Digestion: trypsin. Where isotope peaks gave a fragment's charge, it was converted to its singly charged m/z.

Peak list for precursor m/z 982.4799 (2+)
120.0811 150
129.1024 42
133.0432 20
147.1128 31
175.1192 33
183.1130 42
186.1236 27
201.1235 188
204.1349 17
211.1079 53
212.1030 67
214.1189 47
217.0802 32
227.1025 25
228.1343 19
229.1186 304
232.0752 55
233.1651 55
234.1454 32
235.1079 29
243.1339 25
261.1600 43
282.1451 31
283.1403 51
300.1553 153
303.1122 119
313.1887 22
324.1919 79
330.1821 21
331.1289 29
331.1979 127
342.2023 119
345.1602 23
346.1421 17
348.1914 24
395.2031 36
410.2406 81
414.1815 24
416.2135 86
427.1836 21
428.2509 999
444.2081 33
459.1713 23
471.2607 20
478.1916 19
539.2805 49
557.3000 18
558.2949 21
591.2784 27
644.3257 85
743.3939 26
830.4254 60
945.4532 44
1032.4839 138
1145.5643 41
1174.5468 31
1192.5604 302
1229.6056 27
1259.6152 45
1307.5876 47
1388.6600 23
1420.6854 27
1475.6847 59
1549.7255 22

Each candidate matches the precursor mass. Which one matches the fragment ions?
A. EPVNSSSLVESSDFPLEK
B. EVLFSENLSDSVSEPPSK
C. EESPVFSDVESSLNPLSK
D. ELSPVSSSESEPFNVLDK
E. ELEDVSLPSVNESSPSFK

B

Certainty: 0.99
Fragment annotation: 147.11 = y_1, 234.15 = y_2, 331.20 = y_3, 428.25 = y_4, 644.33 = y_6, 743.39 = y_7, 830.43 = y_8, 945.45 = y_9, 1032.48 = y_10, 1145.56 = y_11, 1259.62 = y_12, 1388.66 = y_13, 1475.68 = y_14, 229.12 = b_2, 342.20 = b_3, 129.10 = y_1-H2O, 313.19 = y_3-H2O, 410.24 = y_4-H2O, 539.28 = y_5-H2O, 211.11 = b_2-H2O, 324.19 = b_3-H2O, 471.26 = b_4-H2O, 558.29 = b_5-H2O, 201.12 = a_2, 217.08 = int SE, 227.10 = int EP, 228.13 = int NL, 233.17 = int LF-CO, 235.11 = int FS, 261.16 = int LF, 282.15 = int PPS, 330.18 = int LFS-H2O, 348.19 = int LFS, 444.21 = int SENL, 478.19 = int FSEN, 120.08 = imm F